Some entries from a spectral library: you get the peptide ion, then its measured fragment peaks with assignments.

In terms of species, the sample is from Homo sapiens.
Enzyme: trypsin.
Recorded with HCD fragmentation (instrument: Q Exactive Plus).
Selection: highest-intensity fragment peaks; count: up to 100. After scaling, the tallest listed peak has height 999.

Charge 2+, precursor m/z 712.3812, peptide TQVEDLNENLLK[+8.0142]
151.139 / 67
155.082 / 56
155.127 / 115 [y1]
159.077 / 271
167.081 / 47
173.092 / 110
173.129 / 341
175.119 / 155
176.106 / 54
183.113 / 59
185.093 / 51
185.128 / 77
186.087 / 58
187.144 / 375
195.077 / 230
201.087 / 112
201.123 / 166
202.121 / 58 [a2]
205.098 / 57
212.104 / 92 [b2-H2O]
213.087 / 51 [b2-NH3]
214.119 / 102
215.139 / 114
216.099 / 137
221.129 / 422
223.108 / 112
226.083 / 89
228.134 / 64
229.120 / 54
230.114 / 999 [b2]
242.114 / 238
244.094 / 155
244.162 / 57
249.124 / 117
260.124 / 254
268.211 / 84 [y2]
284.126 / 94
284.162 / 67
285.157 / 89
287.138 / 61
302.135 / 96
304.163 / 171
310.184 / 65
313.150 / 201
318.146 / 76
329.184 / 123 [b3]
331.163 / 80
344.147 / 50 [VED internal]
359.155 / 54
376.187 / 320
414.202 / 51
424.181 / 60
433.205 / 125
442.194 / 147
455.179 / 71
460.205 / 105
490.248 / 63
495.336 / 71 [y4]
536.278 / 80
546.291 / 218
569.784 / 96
573.242 / 64
597.265 / 56
659.369 / 67
660.383 / 76
694.326 / 53
699.331 / 61
738.426 / 124 [y6]
746.405 / 360
781.378 / 48
789.403 / 60
833.439 / 845
851.513 / 113 [y7]
852.383 / 61
853.404 / 66
860.436 / 67
883.487 / 102
894.475 / 56
914.471 / 78
924.428 / 71
927.458 / 58
946.464 / 51
964.478 / 891
966.536 / 169 [y8]
978.469 / 102
979.477 / 161
1074.553 / 78
1075.517 / 89
1077.573 / 65 [y9-H2O]
1093.519 / 596
1095.581 / 330 [y9]
1110.517 / 63
1138.551 / 85 [b10-H2O]
1158.564 / 49
1164.558 / 374
1174.529 / 62
1194.647 / 433 [y10]
1208.619 / 127
1222.565 / 69
1322.653 / 60
Confidence in the match: 99%

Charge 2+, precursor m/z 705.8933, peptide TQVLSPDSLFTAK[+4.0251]
151.138 / 11 [y1]
155.128 / 38
174.092 / 15
175.087 / 36
185.093 / 13
185.166 / 13
187.144 / 33
192.101 / 51
193.096 / 38
195.077 / 47
201.123 / 14
202.119 / 16 [a2]
205.097 / 19
212.104 / 14 [b2-H2O]
213.087 / 60 [b2-NH3]
213.160 / 13
215.139 / 30
221.129 / 21
223.108 / 113
230.084 / 12
230.114 / 362 [b2]
237.124 / 999
249.126 / 13
249.158 / 12
251.103 / 90
252.180 / 105
265.119 / 222
265.154 / 15
277.156 / 12
290.114 / 46
298.177 / 13 [LSP internal]
300.121 / 13 [SPD internal]
308.123 / 33
314.136 / 23
316.168 / 20
321.180 / 15
323.223 / 21 [y3]
326.171 / 72
329.182 / 116 [b3]
334.140 / 123
334.186 / 13
339.191 / 97
346.176 / 16
352.150 / 85
357.202 / 95
360.192 / 11
364.188 / 31
378.205 / 10
396.156 / 24
399.246 / 14
409.208 / 11
414.167 / 12
427.215 / 32
442.268 / 12 [b4]
447.226 / 24
452.279 / 11 [y4-H2O]
465.237 / 32
469.209 / 25
469.287 / 13
470.287 / 108 [y4]
482.229 / 12
497.205 / 28
500.245 / 17
528.245 / 60
546.254 / 13
568.293 / 11
585.315 / 26
611.286 / 20
629.291 / 33
647.306 / 13
664.359 / 22
670.409 / 20 [y6]
680.382 / 13
681.367 / 24
682.213 / 11
682.366 / 390
682.517 / 16
739.384 / 16
765.400 / 21
781.429 / 11
782.424 / 16
783.414 / 193
878.488 / 23
882.486 / 110 [y8]
895.516 / 10
896.498 / 125
951.528 / 10
969.521 / 116 [y9]
1059.559 / 70
1082.604 / 96 [y10]
1128.597 / 25
1145.615 / 27
1146.592 / 237
1146.911 / 15
1181.672 / 68 [y11]
Confidence in the match: 99%

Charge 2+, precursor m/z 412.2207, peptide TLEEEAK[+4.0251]
87.056 / 29
88.106 / 46
92.954 / 28
101.071 / 64
102.055 / 54 [immonium E]
122.461 / 23
129.103 / 34
133.128 / 81 [y1-H2O]
136.076 / 23
151.138 / 72 [y1]
169.134 / 36
187.127 / 19
187.144 / 999 [a2]
197.129 / 26 [b2-H2O]
200.139 / 28
204.165 / 22 [y2-H2O]
215.140 / 97 [b2]
222.175 / 169 [y2]
241.083 / 70 [EE-H2O internal]
243.133 / 30 [LE internal]
259.093 / 60 [EE internal]
289.643 / 24
290.144 / 57
333.207 / 45 [y3-H2O]
351.216 / 54 [y3]
370.126 / 47 [EEE-H2O internal]
381.219 / 30
388.135 / 57 [EEE internal]
462.250 / 36 [y4-H2O]
480.261 / 78 [y4]
591.294 / 134 [y5-H2O]
595.262 / 42
596.322 / 26
609.303 / 447 [y5]
722.388 / 66 [y6]
Confidence in the match: 99%

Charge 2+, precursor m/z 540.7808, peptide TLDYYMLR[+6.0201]
117.103 / 15
120.081 / 155
121.100 / 15
129.067 / 18
129.103 / 52
133.061 / 31
133.127 / 37
136.076 / 162 [immonium Y]
141.103 / 22
143.118 / 49
147.114 / 16
151.139 / 34
155.128 / 27
159.092 / 30
161.092 / 31
169.135 / 28
171.113 / 15
173.128 / 21
175.120 / 24
177.102 / 19
181.139 / 111 [y1]
185.128 / 27
187.112 / 23
187.128 / 16
187.144 / 999 [a2]
187.166 / 34
189.087 / 22
192.015 / 39
197.128 / 38 [b2-H2O]
201.071 / 21
201.124 / 25 [LD-CO internal]
215.140 / 146 [b2]
217.084 / 19
226.164 / 20
227.105 / 23
229.119 / 19 [LD internal]
251.104 / 45 [DY-CO internal]
264.225 / 18
274.190 / 80
277.197 / 28 [y2-NH3]
279.097 / 21 [DY internal]
294.223 / 23 [y2]
301.060 / 34
303.061 / 25
307.116 / 24
312.157 / 17 [b3-H2O]
330.167 / 54 [b3]
353.151 / 17
379.240 / 24
403.199 / 40
408.242 / 42 [y3-NH3]
417.037 / 18
423.249 / 47
425.265 / 63 [y3]
442.161 / 85 [DYY internal]
565.384 / 17
587.321 / 18
588.329 / 133 [y4]
609.305 / 35
678.474 / 27
680.341 / 21
741.430 / 28
751.392 / 241 [y5]
760.423 / 20
866.200 / 25
866.261 / 12
866.419 / 687 [y6]
979.498 / 27 [y7]
Confidence in the match: 99%

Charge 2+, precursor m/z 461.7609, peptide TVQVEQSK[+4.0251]
101.071 / 94 [immonium Q]
102.055 / 11 [immonium E]
110.071 / 11
128.107 / 17
129.103 / 37
133.128 / 18 [y1-H2O]
149.045 / 87
151.137 / 13 [y1]
167.056 / 85
173.129 / 514 [a2]
173.148 / 14
183.113 / 30 [b2-H2O]
187.145 / 28
200.139 / 15
201.124 / 77 [b2]
211.107 / 21
214.054 / 11
223.063 / 26
225.043 / 34
228.134 / 23
238.170 / 42 [y2]
240.098 / 14
258.108 / 15
324.989 / 11
341.018 / 240
342.997 / 16
348.222 / 15 [y3-H2O]
349.204 / 24 [y3-NH3]
352.196 / 11
352.698 / 76 [y6-H2O^2]
357.178 / 21 [QVE internal]
359.029 / 999
361.701 / 10 [y6^2]
366.230 / 31 [y3]
426.752 / 10
429.015 / 20
429.089 / 402
445.116 / 37
467.229 / 10
477.261 / 31 [y4-H2O]
495.272 / 57 [y4]
593.336 / 14
594.342 / 74 [y5]
594.459 / 11
704.388 / 57 [y6-H2O]
705.376 / 123 [y6-NH3]
722.399 / 130 [y6]
Confidence in the match: 99%